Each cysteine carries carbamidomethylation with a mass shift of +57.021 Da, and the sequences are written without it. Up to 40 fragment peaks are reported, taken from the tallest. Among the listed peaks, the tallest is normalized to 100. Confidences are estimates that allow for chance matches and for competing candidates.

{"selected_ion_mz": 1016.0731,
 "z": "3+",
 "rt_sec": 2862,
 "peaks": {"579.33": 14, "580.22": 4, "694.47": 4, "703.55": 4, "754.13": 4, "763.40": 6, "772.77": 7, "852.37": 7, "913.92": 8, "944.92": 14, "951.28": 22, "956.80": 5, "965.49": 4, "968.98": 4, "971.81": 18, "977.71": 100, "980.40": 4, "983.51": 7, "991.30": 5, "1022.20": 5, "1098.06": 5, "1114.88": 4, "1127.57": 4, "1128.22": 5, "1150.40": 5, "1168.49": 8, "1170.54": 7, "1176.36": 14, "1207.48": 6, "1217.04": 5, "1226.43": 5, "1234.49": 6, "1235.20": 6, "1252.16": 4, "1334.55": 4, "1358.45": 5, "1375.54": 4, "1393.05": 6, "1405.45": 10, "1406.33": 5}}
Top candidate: MESTEENEDRLATS(ph)S(ph)PEQSWPSTFK (0.60); MESTEENEDRLAT(ph)SS(ph)PEQSWPSTFK (0.20)
Same sequence; the site is what is uncertain.
Observed mass: 3045.197 Da
Interpreted peaks for the leading candidate: 579.33 y5; 852.37 y7; 980.40 y8; 991.30 y16 2+; 1170.54 y19 2+; 1235.20 y20 2+; 1334.55 b11; 1405.45 b12; 703.55 b12 2+; 1098.06 b18 2+; 580.22 y5 isotope; 1406.33 b12 isotope

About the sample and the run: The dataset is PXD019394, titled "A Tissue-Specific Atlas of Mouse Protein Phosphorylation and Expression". Source organism: Mus musculus. The sample: run type: fraction series; material: testis; extract: phosphopeptides, SCX-IMAC enrichment; fraction: 5. Cleavage enzyme: trypsin. Recorded with CID fragmentation (instrument: LTQ Orbitrap). MS2 resolution: low (0.5 m/z tolerance).